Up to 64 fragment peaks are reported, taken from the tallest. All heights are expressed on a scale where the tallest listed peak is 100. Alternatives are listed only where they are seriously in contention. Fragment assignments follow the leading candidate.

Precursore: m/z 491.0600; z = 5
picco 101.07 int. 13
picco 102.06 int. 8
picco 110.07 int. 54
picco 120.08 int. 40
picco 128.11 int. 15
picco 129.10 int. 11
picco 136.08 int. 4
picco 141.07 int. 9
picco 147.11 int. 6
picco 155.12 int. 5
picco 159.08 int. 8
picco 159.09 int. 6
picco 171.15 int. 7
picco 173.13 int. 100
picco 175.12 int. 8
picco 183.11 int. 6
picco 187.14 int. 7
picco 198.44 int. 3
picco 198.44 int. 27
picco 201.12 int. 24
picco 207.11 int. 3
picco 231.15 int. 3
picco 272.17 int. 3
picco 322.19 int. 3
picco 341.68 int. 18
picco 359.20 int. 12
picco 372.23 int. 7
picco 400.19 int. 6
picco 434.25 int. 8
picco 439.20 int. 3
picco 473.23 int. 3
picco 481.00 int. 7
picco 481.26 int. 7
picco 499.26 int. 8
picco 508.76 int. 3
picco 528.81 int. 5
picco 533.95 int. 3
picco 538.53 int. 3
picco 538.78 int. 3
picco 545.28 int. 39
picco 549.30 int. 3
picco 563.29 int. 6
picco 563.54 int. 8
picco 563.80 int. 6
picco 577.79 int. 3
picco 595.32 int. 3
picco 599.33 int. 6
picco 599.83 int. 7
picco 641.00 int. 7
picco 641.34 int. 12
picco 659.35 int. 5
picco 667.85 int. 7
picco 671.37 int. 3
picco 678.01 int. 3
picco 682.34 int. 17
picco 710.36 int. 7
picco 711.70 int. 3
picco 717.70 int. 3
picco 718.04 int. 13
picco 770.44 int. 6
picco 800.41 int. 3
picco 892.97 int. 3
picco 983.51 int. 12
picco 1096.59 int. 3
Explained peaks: immonium Q (101.07); immonium E (102.06); immonium H (110.07); immonium W (159.09); a_2 (173.13); y_1 (175.12); b_2-H2O (183.11); b_2 (201.12); y_2 (272.17); HAL internal (322.19); y_5²⁺ (341.68); y_3 (359.20); TEHA internal (439.20); y_13³⁺ (533.95); y_4 (545.28); y_15³⁺ (595.32); y_10²⁺ (599.33); y_10²⁺ iso1 (599.83); y_16³⁺ (641.00); y_16³⁺ iso1 (641.34); y_11²⁺ (667.85); y_5 (682.34); y_18³⁺ (717.70); y_18³⁺ iso1 (718.04); y_13²⁺ (800.41); y_8 (983.51); y_9 (1096.59)
Proposed peptides: {"TVVTEHALHQHTISTLHWSPR as its M+1 isotope": 0.65, "TVVTEHALHQ[+0.9840]HTISTLHWSPR": 0.25}
Protein match: Gem-associated protein 5 (GEMIN5, Q8TEQ6) | Location: 100-120 | Taxon: Homo sapiens | Observed mass: 2450.264 Da (M+1 peak)

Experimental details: The sample analysed here came from Homo sapiens. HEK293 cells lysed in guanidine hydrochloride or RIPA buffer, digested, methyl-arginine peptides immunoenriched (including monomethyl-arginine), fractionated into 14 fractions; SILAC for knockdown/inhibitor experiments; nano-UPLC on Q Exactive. Experimental condition: strain: HEK293; material: cells; fraction: 11. The peptides result from digestion with trypsin. Fragmented by HCD.